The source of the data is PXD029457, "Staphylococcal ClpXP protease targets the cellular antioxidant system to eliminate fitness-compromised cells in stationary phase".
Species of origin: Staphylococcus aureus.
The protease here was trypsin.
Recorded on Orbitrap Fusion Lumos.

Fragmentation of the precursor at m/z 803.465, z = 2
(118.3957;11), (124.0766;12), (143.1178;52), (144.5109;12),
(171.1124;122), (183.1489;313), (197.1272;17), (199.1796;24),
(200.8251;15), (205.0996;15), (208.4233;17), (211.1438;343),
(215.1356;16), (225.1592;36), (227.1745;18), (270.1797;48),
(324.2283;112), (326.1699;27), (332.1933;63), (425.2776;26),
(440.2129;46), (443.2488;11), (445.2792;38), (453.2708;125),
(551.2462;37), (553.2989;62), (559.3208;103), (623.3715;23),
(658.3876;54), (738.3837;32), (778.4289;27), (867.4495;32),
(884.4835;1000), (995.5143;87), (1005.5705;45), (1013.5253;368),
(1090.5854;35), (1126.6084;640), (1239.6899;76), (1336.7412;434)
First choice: GLVPIIEPEVNINAK
Assignment confidence: 99%
Next best: none close
Formula: C73H124N18O22
Cleavages seen: 10 of 14
Source protein: Fructose-bisphosphate aldolase class 1 (fda, P67472)
Taxon: Staphylococcus aureus
Residues whose order the peaks leave open: G1-L2, P8-E9, N13-K15
Peak identities: {"332.1933": "y3", "445.2792": "y4", "559.3208": "y5", "658.3876": "y6", "884.4835": "y8", "1013.5253": "y9", "1126.6084": "y10", "1239.6899": "y11", "1336.7412": "y12", "171.1124": "b2", "270.1797": "b3", "867.4495": "y8-NH3", "995.5143": "y9-H2O", "143.1178": "a2", "183.1489": "PI-CO internal", "197.1272": "VP internal", "199.1796": "II-CO internal", "211.1438": "PI internal", "227.1745": "II internal", "324.2283": "PII internal", "326.1699": "PEV internal", "440.2129": "PEVN internal", "453.2708": "PIIE internal", "553.2989": "PEVNI internal"}